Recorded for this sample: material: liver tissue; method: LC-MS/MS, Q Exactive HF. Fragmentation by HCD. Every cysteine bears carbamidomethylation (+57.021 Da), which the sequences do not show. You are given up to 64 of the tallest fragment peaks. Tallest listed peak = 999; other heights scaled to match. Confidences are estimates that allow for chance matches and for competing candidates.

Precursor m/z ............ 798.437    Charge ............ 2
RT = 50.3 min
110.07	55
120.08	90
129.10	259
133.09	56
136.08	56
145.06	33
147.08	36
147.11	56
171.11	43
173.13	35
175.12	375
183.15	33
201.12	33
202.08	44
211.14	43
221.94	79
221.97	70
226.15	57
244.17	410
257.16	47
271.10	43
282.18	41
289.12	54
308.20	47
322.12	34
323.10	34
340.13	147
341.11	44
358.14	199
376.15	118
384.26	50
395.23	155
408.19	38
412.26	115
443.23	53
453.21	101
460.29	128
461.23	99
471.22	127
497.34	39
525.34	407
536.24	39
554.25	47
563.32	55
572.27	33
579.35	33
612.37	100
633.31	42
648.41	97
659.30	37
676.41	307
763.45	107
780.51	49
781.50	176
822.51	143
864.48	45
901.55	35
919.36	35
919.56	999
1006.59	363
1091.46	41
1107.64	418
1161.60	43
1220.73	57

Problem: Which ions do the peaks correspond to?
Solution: 919.56 -> y9+, 1107.64 -> y11+, 244.17 -> y2+, 525.34 -> y5+, 1006.59 -> y10+, 129.10 -> y1-H2O+, 358.14 -> b5-H2O+, 395.23 -> SPPL internal, 822.51 -> y8+, 460.29 -> y9++, 471.22 -> b6-H2O+, 376.15 -> b5+, 612.37 -> y6+, 1220.73 -> y12+, 226.15 -> y2-H2O+, 147.11 -> y1+, 563.32 -> PPLSPA internal, 289.12 -> b4+, 202.08 -> SGG internal, 211.14 -> PL internal, 271.10 -> b4-H2O+, 282.18 -> PAL internal, 659.30 -> b8-H2O+, 147.08 -> a2+, 173.13 -> SI-CO internal, 901.55 -> y9-H2O+, 183.15 -> PL-CO internal, 572.27 -> b7-H2O+, 145.06 -> SG internal, 579.35 -> PLSPAL internal, 201.12 -> SI internal

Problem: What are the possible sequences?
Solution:
1) SSGGSITSPPLSPALPK, 99%

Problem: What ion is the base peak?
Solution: For m/z 919.56, the assignment is y9+: the last 9 residues (PPLSPALPK), charge 1+.

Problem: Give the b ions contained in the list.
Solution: b4 and b5.

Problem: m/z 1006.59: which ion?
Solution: Ion y10+ is the peak at m/z 1006.59: the last 10 residues (SPPLSPALPK), charge 1+.